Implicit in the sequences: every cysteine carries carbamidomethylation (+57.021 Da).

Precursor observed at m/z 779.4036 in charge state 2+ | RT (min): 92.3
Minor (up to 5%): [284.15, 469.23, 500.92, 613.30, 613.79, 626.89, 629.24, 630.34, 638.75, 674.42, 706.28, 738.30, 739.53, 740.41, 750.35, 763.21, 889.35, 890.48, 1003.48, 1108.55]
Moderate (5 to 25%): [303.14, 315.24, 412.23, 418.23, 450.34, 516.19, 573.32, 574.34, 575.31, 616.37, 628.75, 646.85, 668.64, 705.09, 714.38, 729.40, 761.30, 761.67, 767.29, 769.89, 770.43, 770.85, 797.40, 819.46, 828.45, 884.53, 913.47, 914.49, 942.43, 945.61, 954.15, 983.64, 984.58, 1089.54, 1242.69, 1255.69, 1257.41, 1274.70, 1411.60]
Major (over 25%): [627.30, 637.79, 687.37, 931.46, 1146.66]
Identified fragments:
284.15 → b3
303.14 → y3
412.23 → b4
450.34 → y4
469.23 → b5
613.30 → y5
616.37 → b6
637.79 → y11^2
687.37 → y12^2
714.38 → y6
770.43 → precursor-H2O^2
828.45 → y7
942.43 → y8
945.61 → b9
1089.54 → y9
1108.55 → b10
1146.66 → y10
1255.69 → b11
1274.70 → y11
1411.60 → b13
Possible peptides:
1. LAVQGFNNTYFGVK (confident)
Mods: none; Theoretical neutral mass: 1556.7987 Da; Precursor error: -3.9 ppm; Intensity explained: 40%; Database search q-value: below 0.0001; Source protein: Uncharacterized protein (AB1Y20_000018, A0AB34K4N4); Position in protein: 185-198; Organism: Prymnesium parvum; Precursor neutral mass: 1556.793 Da

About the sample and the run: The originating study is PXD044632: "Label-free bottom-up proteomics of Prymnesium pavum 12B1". The sample derives from Prymnesium parvum. The sample: strain: 12B1; material: lyophilized cell pellet; extract: tryptic peptides (urea/SDS lysate). Protease: trypsin. Instrument: Orbitrap Fusion (fragmentation by CID). The fragment scans are low resolution (about ±0.5 m/z).